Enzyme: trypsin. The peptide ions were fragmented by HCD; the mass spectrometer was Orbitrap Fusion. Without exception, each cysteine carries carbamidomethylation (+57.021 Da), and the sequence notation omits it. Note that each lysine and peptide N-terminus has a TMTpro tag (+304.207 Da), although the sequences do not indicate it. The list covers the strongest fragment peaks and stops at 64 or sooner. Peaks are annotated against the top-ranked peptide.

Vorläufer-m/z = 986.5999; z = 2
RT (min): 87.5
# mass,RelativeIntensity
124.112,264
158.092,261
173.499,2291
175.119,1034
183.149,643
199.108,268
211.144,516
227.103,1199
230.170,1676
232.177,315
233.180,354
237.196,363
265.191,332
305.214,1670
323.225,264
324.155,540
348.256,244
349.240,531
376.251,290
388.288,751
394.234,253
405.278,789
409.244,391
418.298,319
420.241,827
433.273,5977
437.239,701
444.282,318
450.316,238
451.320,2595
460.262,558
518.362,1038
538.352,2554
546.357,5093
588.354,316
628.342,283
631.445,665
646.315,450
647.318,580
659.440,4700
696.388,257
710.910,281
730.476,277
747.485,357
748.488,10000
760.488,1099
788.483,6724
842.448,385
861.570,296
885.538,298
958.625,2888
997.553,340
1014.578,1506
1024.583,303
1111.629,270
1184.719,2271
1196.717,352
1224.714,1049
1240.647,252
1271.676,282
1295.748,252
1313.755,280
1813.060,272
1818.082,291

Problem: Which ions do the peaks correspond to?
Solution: {"y1 +K": 451.320, "y2 +S": 538.352, "y4 +PL": 748.488, "y5 +I": 861.570, "y6 +P": 958.625, "y8 +PE": 1184.719, "y9 +E": 1313.755, "b1 +Q": 433.273, "b2 +L": 546.357, "b3 +L": 659.440, "b4 +E": 788.483, "b5 +P": 885.538, "b6 +E": 1014.578, "b7 +P": 1111.629, "b8 +I": 1224.714, "y4-H2O": 730.476, "y9-H2O": 1295.748, "b6-NH3": 997.553, "a1": 405.278, "a2": 518.362, "a3": 631.445, "a4": 760.488, "a8": 1196.717, "int PI-CO": 183.149, "int EP-CO": 199.108, "int PI": 211.144, "int EP": 227.103, "int PEP": 324.155, "int PEPI": 437.239, "tag ion": 305.214}

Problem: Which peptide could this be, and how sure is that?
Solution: QLLEPEPIPLSK [secure, 99%]